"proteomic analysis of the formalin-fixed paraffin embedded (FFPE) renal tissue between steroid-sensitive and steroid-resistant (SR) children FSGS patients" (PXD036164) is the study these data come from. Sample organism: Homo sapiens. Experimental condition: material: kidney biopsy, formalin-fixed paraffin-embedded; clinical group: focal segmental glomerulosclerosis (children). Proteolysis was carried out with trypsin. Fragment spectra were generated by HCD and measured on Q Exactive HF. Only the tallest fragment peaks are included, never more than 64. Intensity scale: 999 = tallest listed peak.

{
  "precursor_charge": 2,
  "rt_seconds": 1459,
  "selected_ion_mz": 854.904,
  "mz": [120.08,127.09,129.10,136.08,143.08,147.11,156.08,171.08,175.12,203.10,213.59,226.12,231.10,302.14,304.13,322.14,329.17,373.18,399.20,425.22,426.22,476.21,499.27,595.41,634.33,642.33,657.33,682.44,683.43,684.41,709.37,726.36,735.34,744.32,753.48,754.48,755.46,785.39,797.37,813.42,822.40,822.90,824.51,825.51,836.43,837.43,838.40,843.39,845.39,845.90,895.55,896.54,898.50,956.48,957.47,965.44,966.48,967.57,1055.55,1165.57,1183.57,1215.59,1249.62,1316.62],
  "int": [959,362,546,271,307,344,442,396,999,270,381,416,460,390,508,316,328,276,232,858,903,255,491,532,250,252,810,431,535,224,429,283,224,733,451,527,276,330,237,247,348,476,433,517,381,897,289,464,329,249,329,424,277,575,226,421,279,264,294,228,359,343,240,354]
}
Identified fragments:
156.08 y1 +H
399.20 y3 +DK
744.32 y6 +SEE
843.39 y7 +V
956.48 y8 +L
1055.55 y9 +V
1215.59 y10 +C[+57.0215]
1316.62 y11 +T
322.14 b3 +SSF
304.13 b3-H2O
476.21 b5-H2O
845.90 p-H2O^2
120.08 immonium F
Candidate: SSFATC[+57.0215]VLVSEEDKH (99%)
Mods: carbamidomethylation on C6; Formula: C72H113N19O27S; Monoisotopic mass: 1707.7774 Da; Intensity explained: 22%; Backbone bonds with an ion: 9 of 14; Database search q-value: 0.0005; Taxon: Homo sapiens; Measured neutral mass: 1707.793 Da